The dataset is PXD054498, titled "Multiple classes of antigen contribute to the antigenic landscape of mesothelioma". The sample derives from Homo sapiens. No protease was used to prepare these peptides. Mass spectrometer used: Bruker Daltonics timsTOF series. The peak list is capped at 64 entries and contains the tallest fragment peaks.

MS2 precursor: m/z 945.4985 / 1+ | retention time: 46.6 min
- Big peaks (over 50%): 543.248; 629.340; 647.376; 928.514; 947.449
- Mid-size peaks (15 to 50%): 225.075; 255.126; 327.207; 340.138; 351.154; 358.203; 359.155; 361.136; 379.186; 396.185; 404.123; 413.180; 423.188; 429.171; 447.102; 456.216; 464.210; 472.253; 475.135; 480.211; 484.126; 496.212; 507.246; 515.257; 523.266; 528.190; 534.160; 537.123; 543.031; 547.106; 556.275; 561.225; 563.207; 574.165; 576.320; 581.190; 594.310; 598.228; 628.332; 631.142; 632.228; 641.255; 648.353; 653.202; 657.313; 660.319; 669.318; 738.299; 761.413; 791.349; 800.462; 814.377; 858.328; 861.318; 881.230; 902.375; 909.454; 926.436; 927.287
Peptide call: SPNPFITGL - secure, 99%
Modified residues: none; Chemical formula: C44H68N10O13; Calculated mass: 944.4967 Da; Explained intensity: 20%; Bond coverage: 5 of 8; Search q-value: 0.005; From protein: Synaptojanin-1 (SYNJ1, O43426); Neutral mass: 944.491 Da; Residues whose order the peaks leave open: S1-P2, I6-G8
Interpreted peaks:
647.376: y6+
761.413: y7+ +N
396.185: b4+
543.248: b5+ +F
814.377: b8+ +ITG
629.340: y6-H2O+
515.257: a5+